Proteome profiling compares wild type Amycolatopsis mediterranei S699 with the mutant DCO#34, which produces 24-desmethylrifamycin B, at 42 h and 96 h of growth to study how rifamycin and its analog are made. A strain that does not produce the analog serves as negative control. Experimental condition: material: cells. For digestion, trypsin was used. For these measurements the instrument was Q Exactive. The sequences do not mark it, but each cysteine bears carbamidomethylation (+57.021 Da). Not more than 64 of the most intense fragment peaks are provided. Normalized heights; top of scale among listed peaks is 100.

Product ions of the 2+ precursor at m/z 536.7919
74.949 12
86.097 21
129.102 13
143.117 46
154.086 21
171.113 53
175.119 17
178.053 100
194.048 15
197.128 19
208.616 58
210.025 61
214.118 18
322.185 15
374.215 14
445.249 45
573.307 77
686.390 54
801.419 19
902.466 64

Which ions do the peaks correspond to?
175.119 → y1
374.215 → y3
445.249 → y4
573.307 → y5
686.390 → y6
801.419 → y7
902.466 → y8
171.113 → b2
143.117 → a2
86.097 → imm. L/I

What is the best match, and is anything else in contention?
{"VATDLQAAQR": "99%"}

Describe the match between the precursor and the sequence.
+1.8 ppm, based on a calculated m/z of 536.7909.

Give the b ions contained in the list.
b2.